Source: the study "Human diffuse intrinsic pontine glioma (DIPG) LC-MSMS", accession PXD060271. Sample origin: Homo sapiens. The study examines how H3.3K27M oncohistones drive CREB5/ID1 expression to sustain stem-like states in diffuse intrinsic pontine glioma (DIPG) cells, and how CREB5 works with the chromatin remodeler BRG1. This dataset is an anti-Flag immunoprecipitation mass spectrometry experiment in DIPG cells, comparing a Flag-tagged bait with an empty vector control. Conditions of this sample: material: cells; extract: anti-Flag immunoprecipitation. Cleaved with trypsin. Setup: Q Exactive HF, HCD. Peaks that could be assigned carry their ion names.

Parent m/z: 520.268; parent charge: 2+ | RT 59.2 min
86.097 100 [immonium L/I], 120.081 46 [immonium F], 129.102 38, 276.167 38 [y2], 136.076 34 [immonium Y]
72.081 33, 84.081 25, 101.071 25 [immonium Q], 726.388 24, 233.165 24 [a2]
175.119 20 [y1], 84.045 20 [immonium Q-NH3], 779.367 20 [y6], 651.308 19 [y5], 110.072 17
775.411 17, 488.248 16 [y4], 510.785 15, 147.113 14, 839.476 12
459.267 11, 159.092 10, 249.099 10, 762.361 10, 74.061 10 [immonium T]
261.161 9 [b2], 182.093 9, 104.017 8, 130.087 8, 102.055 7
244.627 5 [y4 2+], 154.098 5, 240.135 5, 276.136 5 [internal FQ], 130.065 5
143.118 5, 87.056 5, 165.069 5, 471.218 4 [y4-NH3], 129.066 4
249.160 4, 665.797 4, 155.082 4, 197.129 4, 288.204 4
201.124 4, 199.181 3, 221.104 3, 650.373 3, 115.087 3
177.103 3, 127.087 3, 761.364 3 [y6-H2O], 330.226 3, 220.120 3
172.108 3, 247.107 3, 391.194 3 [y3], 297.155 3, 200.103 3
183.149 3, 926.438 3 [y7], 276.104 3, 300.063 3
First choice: LFQYPDTR - 99%
Molecular formula: C48H70N12O14 | Monoisotopic mass: 1038.5134 Da | Backbone bonds with an ion: 7 of 7 | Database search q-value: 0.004 | Protein's organism: Homo sapiens | Peptide ends: one end was not made by the enzyme